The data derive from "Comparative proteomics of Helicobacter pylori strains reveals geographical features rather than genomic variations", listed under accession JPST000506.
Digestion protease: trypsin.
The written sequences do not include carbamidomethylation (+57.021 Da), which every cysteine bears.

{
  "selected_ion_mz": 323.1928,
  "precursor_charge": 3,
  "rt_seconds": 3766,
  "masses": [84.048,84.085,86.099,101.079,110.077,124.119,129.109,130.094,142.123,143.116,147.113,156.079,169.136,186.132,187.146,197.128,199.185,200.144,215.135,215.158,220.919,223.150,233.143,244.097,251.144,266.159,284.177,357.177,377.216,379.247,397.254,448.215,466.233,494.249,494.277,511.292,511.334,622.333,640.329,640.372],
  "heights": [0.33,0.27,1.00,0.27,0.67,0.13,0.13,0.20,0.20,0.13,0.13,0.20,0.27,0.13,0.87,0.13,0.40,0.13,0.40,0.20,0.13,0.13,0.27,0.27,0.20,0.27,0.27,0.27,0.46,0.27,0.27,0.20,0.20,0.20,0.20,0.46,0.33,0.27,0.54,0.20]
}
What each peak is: {"imm(L/I)": 86.10, "y1": 147.11, "a2": 187.15, "b2-H2O": 197.13, "b2": 215.14, "LH-CO internal": 223.15, "LH internal": 251.14, "y2-H2O": 266.16, "y2": 284.18, "LEN internal": 357.18, "y6++": 377.22, "y3-H2O": 379.25, "y3": 397.25, "y4-NH3": 494.28, "y4": 511.29, "y5-H2O": 622.33, "y5": 640.33}
Rank 1: TILENLHK, very high, 99%
Molecular formula: C43H74N12O13; Error: +7.0 ppm; Explained intensity: 53%; Bond coverage: 6 of 7; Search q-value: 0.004